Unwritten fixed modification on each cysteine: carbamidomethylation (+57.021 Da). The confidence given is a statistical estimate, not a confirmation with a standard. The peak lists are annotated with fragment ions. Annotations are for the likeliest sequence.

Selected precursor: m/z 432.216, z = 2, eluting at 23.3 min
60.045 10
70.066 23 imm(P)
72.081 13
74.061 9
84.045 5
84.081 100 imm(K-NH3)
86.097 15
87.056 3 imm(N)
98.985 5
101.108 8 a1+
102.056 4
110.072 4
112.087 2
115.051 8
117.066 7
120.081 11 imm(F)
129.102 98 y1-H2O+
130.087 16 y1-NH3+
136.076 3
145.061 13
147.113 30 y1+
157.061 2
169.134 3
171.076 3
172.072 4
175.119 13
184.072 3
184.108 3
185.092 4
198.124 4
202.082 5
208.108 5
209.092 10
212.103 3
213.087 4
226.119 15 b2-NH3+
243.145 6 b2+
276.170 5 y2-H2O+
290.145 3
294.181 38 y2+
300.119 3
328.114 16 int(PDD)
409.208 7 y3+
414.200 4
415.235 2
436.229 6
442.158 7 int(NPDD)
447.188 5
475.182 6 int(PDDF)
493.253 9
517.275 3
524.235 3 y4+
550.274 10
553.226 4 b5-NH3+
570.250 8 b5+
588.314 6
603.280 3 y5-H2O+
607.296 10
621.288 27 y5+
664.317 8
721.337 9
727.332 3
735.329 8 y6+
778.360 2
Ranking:
- KNPDDFK: 99%
Modified residues: none | Chemical formula: C38H58N10O13 | Explained intensity: 64% | Cleavages seen: 6 of 6 | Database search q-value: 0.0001 | Protein: AP-2 complex subunit alpha-1 (Ap2a1, P17426) | Residues: 217-223 | Organism: Mus musculus | Order not shown by the fragments: none

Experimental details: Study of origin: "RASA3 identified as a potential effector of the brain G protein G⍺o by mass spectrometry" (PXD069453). Source species: Mus musculus. Recorded for this sample: material: whole brain lysate immunoprecipitate; treatment: anti-Gαo IP, GDP; dose: 100 µM nucleotide; extract: gel plug in-gel tryptic digest. The proteins underwent trypsin digestion. MS used: Q Exactive Plus.